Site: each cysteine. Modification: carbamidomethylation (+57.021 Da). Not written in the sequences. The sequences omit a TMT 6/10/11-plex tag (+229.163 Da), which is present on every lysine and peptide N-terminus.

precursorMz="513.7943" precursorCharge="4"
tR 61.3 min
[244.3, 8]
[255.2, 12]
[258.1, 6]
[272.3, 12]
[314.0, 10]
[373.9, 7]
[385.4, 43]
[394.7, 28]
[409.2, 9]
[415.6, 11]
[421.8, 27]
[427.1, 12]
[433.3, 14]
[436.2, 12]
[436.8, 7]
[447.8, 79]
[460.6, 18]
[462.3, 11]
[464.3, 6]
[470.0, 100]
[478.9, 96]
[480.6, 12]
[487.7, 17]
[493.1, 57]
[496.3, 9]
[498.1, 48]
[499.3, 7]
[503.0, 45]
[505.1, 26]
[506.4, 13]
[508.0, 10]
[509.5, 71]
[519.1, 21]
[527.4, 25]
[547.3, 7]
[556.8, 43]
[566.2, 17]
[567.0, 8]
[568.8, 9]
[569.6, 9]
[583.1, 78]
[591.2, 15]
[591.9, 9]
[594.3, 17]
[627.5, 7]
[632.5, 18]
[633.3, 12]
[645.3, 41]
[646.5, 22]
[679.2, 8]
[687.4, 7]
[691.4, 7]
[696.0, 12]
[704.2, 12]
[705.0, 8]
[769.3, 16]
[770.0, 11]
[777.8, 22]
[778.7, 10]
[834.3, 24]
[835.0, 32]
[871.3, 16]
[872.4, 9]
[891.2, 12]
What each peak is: 272.3 y2; 385.4 y3; 498.1 y4; 645.3 y5; 871.3 y7; 436.2 y7++; 258.1 b2++; 478.9 b6++; 527.4 b7++; 591.2 b8++; 704.2 b10++; 470.0 b10+++; 777.8 b11++; 556.8 b12+++; 891.2 b13++; 627.5 y5-H2O; 834.3 y14++ or b12++; 509.5 precursor-H2O++++; 499.3 y4 isotope; 646.5 y5 isotope; 872.4 y7 isotope
Top hit: RESTRPPQPEFLLPR (0.99)
Modified residues: only the fixed ones
Molecular formula: C89[13C]4H151N26[15N]O25
Precursor error: +0.1 ppm
Intensity explained: 46%
Backbone bonds with an ion: 8 of 14
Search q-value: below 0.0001
Protein match: Caytaxin (Atcay, Q8BHE3)
Residues: 332-346
Protein's organism: Mus musculus
Measured neutral mass: 2051.148 Da
Residues the ladder does not order: R1-E2, S3-P6, P9-E10, P14-R15

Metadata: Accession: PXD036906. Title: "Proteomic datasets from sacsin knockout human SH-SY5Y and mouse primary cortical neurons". Material from Mus musculus was analysed. Enzyme used for proteolysis: trypsin. Fragment ions were generated by CID. Low-resolution MS/MS; allow 0.5 m/z on fragment masses.